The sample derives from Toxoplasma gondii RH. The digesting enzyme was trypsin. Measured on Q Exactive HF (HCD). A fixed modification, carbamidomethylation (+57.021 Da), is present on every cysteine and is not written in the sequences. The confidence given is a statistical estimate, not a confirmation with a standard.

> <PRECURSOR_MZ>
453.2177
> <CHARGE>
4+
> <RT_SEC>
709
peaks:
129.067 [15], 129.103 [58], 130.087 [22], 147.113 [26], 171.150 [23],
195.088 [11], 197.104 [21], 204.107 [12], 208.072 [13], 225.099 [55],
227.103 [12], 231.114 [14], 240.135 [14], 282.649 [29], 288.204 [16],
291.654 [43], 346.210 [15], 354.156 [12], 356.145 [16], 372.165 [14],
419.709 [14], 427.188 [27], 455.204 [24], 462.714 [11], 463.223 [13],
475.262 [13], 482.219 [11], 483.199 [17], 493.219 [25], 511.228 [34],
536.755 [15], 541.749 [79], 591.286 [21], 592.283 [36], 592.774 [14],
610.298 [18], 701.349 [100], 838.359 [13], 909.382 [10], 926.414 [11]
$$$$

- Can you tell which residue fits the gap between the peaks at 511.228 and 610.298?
  The peaks are 99.070 apart, matching valine (V) with residue mass 99.068.

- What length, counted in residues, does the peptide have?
  It has 17 residues.

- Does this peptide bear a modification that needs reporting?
  Nope.

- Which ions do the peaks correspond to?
  b2	129.067
y1-H2O	129.103
y1-NH3	130.087
y1	147.113
y3	346.210
internal FSH-H2O	354.156
internal PEE	356.145
internal FSH	372.165
y7^2	419.709
internal PEEA	427.188
y8^2	463.223
b6-H2O	493.219
b6	511.228
y9^2	536.755
b7-H2O	592.283
b7	610.298
y6	701.349

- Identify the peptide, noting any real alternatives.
  GASHGTVQFSHPEEAQK (almost certain, 99%)

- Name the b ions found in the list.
  b2, b6 and b7.

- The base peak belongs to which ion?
  m/z 701.349 = y6; the last 6 residues (PEEAQK), charge 1+.